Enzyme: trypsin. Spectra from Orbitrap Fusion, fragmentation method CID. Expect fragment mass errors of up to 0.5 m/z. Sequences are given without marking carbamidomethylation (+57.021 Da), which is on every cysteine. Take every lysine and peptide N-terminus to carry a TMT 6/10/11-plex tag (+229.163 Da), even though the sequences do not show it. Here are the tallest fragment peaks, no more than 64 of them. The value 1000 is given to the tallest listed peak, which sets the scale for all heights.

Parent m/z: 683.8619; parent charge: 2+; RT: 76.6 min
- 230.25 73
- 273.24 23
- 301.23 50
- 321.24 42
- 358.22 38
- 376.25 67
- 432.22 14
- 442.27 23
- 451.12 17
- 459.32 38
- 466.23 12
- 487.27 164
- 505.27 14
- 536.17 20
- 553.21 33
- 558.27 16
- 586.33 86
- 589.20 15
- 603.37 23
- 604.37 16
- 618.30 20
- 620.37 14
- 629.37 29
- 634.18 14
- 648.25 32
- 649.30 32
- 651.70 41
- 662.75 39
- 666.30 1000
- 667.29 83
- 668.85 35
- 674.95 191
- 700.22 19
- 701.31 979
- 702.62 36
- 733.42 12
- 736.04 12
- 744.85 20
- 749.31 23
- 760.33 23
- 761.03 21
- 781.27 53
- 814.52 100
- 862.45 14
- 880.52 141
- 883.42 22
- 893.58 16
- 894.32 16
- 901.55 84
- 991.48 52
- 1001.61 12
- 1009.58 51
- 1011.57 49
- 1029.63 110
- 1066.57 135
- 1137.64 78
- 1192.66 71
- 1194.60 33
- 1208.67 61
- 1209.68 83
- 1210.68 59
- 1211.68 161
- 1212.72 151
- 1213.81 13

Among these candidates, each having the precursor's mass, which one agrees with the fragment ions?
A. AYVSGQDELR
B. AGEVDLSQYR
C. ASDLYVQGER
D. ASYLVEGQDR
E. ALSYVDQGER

Chosen: B (AGEVDLSQYR). Matching the b and y ions to the spectrum gives 3 for A, 17 for B, 4 for C, 4 for D and 4 for E.

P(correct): 99%
Identified fragments:
273.24 a1
301.23 b1
321.24 y2-NH3
358.22 b2
459.32 a3
487.27 b3
553.21 y4
586.33 b4
666.30 y5
667.29 y5 13C
674.95 precursor-H2O^2+
701.31 b5
814.52 b6
880.52 y7
901.55 b7
991.48 y8-H2O
1009.58 y8
1011.57 b8-H2O
1029.63 b8
1066.57 y9
1192.66 b9